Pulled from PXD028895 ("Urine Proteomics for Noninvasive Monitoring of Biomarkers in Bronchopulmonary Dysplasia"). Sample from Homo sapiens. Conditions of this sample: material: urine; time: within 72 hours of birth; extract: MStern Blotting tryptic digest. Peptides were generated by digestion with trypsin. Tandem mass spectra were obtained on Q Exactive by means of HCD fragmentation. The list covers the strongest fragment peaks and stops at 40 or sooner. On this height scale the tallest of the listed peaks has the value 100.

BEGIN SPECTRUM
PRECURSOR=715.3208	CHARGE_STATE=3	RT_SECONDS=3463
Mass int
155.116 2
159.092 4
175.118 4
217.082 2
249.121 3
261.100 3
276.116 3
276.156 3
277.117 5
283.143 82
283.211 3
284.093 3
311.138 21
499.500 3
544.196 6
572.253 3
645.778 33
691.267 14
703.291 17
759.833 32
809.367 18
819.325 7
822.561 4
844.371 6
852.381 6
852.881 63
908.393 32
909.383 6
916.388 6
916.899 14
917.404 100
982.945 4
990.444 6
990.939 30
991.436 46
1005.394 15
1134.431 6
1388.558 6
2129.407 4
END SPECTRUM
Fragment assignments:
y1 +R 175.118
y4 +YCC 544.196
y5 +F 691.267
y6 +Q 819.325
y9 2+ +REW 645.778
y10 2+ +D 703.291
y11 2+ +L 759.833
y12 2+ +V 809.367
y13 2+ +S 852.881
y14 2+ +E 917.404
y15 2+ +F 990.939
b2 +YF 311.138
y2-NH3 261.100
y10-NH3 1388.558
y13-NH3 2+ 844.371
y14-H2O 2+ 908.393
a2 283.143
int(ES) 217.082
int(FE-CO) 249.121
int(FE) 277.117
imm W 159.092
y15 2+ 13C 991.436
First choice: YFESVLDREWQFYCCR (prob. 99%)
Modified residues: none | Elemental formula: C98H134N24O27S2 | Cleavages seen: 11 of 15 | Source protein: Dermatopontin (DPT, Q07507) | Location: 119-134 | Measured neutral mass: 2142.941 Da